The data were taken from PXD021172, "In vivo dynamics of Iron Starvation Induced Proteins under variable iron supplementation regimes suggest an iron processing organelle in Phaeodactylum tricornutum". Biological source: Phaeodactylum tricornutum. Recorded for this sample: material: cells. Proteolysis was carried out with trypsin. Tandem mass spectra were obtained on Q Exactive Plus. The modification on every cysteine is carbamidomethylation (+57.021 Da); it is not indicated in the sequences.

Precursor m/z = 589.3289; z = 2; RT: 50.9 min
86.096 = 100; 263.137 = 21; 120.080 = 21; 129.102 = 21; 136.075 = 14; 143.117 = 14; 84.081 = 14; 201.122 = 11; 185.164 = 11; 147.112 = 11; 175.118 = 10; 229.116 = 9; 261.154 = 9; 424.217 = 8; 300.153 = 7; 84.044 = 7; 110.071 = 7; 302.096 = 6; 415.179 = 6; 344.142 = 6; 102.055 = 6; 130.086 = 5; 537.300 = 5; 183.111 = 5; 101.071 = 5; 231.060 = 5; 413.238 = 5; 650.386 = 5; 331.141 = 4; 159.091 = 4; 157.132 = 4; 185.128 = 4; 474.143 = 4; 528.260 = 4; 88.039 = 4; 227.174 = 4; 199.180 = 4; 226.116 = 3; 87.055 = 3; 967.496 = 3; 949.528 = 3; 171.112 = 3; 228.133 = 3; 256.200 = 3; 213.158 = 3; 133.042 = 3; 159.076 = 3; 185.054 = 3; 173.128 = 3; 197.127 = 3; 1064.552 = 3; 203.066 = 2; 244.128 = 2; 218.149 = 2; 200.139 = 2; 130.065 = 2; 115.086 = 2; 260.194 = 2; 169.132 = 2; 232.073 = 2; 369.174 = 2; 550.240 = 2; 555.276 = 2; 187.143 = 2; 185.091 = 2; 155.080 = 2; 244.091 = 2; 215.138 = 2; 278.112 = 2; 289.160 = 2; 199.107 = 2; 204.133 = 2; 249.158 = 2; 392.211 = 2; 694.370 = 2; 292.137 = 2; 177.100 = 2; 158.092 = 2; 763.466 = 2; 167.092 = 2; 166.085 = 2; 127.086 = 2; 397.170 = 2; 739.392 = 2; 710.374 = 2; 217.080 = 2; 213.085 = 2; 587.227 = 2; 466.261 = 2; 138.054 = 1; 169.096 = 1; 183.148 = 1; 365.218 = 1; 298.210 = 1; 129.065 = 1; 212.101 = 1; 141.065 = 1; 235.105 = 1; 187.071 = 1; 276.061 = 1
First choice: IDDALLLYNK
Assignment confidence: 99%
Modified residues: none; Explained intensity: 52%; Bond coverage: 9 of 9; Species: Phaeodactylum tricornutum; Neutral mass: 1176.643 Da
Peak labels: K-NH3 immonium 84.081, L/I immonium 86.096, N immonium 87.055, D immonium 88.039, y1-H2O 129.102, y1-NH3 130.086, Y immonium 136.075, y1 147.112, a2 201.122, b2 229.116, y2-NH3 244.128, y2 261.154, internal-ALL 298.210, internal-DAL 300.153, internal-DDA 302.096, b3 344.142, b4-H2O 397.170, internal-DALL 413.238, b4 415.179, y3 424.217, y8-H2O^2 466.261, b5 528.260, y4 537.300, y5 650.386, y6 763.466, y8 949.528, y9 1064.552